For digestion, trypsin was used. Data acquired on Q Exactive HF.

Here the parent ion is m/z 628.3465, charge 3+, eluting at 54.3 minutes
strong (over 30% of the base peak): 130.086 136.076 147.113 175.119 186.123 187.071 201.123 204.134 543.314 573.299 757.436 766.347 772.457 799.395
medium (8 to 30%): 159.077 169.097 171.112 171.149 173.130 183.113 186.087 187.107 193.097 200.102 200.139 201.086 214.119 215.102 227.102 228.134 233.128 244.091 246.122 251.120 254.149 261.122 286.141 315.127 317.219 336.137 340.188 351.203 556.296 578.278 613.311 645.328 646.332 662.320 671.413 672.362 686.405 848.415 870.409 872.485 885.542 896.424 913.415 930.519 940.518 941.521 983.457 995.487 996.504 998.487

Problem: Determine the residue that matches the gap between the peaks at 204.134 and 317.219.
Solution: The two peaks differ by 113.085; this matches leucine or isoleucine (L/I), residue mass 113.084.

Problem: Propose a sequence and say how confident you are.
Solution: KGEQLGADAQLTKPEIGK
Assignment confidence: 99%

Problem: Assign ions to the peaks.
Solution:
543.314  y5
147.113  y1
204.134  y2
799.395  b8
130.086  y1-NH3
772.457  y7
186.123  b2
317.219  y3
998.487  b10
885.542  y8
169.097  b2-NH3
671.413  y6
187.107  y2-NH3
340.188  PEI internal
556.296  b11++
244.091  GAD internal

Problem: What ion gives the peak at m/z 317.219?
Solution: m/z 317.219 is due to y3, that is, the last 3 residues (IGK), charge 1+.

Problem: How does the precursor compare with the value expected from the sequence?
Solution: The calculated m/z equals 628.3459; accordingly, the error equals +0.9 ppm.